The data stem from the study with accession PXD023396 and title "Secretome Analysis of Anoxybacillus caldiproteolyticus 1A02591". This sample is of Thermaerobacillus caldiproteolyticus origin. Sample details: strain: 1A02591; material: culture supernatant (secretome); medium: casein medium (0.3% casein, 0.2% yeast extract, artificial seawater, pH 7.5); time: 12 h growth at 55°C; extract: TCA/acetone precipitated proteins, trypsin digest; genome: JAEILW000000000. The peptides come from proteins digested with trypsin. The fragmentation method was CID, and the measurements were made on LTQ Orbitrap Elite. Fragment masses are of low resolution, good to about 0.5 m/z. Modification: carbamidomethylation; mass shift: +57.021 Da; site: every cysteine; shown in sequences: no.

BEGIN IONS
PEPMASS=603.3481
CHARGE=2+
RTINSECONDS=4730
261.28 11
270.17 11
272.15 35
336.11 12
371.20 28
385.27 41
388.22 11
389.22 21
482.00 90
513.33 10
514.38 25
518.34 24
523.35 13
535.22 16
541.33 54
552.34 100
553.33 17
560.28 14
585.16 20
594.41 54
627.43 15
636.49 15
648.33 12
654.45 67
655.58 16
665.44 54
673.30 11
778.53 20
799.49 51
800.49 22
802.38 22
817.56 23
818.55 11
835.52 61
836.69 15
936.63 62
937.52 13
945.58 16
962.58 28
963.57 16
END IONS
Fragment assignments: y4 552.34, b7 654.45, y8 936.63, y7 835.52, b6 541.33, y5 665.44, prec-H2O++ 594.41, b8-H2O 799.49, b4 371.20, y9++ 518.34, b8 817.56, b8-H2O iso1 800.49, y3 389.22, y6 778.53, y4 iso1 553.33, b7 iso1 655.58, b9 945.58, b7-H2O 636.49, y7 iso1 836.69, y8 iso1 937.52, b6-H2O 523.35, b3 270.17, y2 261.28, b8 iso1 818.55
Suggested sequence: GLVTGLIYQNK (confidence 99%)
Formula: C55H92N14O16
Intensity explained: 67%
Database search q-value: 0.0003
Protein: 2-oxoglutarate ferredoxin oxidoreductase subunit beta (HNR31_003390, A0A7V9Z9I2)
Residues: 241-251
Protein's organism: Thermaerobacillus caldiproteolyticus
Observed mass: 1204.682 Da